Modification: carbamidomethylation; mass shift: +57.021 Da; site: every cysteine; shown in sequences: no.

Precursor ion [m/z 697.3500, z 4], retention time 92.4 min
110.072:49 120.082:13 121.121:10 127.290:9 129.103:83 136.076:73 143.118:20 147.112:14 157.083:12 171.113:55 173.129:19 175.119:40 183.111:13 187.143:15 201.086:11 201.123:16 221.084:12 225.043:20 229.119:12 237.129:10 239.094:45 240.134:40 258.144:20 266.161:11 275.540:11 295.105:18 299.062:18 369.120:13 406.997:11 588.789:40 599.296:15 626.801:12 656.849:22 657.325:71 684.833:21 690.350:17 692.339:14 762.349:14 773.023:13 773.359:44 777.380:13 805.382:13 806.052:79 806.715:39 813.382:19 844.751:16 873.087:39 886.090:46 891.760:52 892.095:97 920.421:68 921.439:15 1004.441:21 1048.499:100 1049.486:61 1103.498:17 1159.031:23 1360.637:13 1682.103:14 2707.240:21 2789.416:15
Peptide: LGSLVENNERVFDHKQGTYGGYFR
Chance of being right: 0.99
Other possibilities: none found
Modified residues: none
Elemental formula: C124H184N36O38
Explained intensity: 54%
Bonds covered: 12 of 23
Order taken from the database: E6-D13, G17-T18, G20-F23
Assignments:
110.072 49 imm(H)
120.082 13 imm(F)
121.121 10 unassigned
127.290 9 unassigned
129.103 83 unassigned
136.076 73 imm(Y)
143.118 20 a2
147.112 14 unassigned
157.083 12 unassigned
171.113 55 b2
173.129 19 internal-SL-CO
175.119 40 y1
183.111 13 internal-SL-H2O
187.143 15 unassigned
201.086 11 unassigned
201.123 16 internal-SL
221.084 12 unassigned
225.043 20 unassigned
229.119 12 internal-VE
237.129 10 unassigned
239.094 45 unassigned
240.134 40 b3-H2O
258.144 20 b3
266.161 11 internal-HK
275.540 11 unassigned
295.105 18 unassigned
299.062 18 unassigned
369.120 13 unassigned
406.997 11 unassigned
588.789 40 y10++
599.296 15 y5
626.801 12 unassigned
656.849 22 unassigned
657.325 71 y11++
684.833 21 unassigned
690.350 17 unassigned
692.339 14 unassigned
762.349 14 y6
773.023 13 y19+++
773.359 44 unassigned
777.380 13 unassigned
805.382 13 unassigned
806.052 79 y20+++
806.715 39 unassigned
813.382 19 unassigned
844.751 16 unassigned
873.087 39 unassigned
886.090 46 unassigned
891.760 52 y23+++
892.095 97 y23+++ M+1
920.421 68 y8
921.439 15 unassigned
1004.441 21 unassigned
1048.499 100 y9
1049.486 61 unassigned
1103.498 17 unassigned
1159.031 23 y19++
1360.637 13 unassigned
1682.103 14 unassigned
2707.240 21 unassigned
2789.416 15 unassigned

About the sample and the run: The sample derives from Homo sapiens. Conditions of this sample: material: peripheral blood mononuclear cells; treatment: inflammatory stimulation plus dexamethasone; extract: cytoplasmic proteins. Peptides were generated by digestion with trypsin. How were the ions fragmented? By HCD.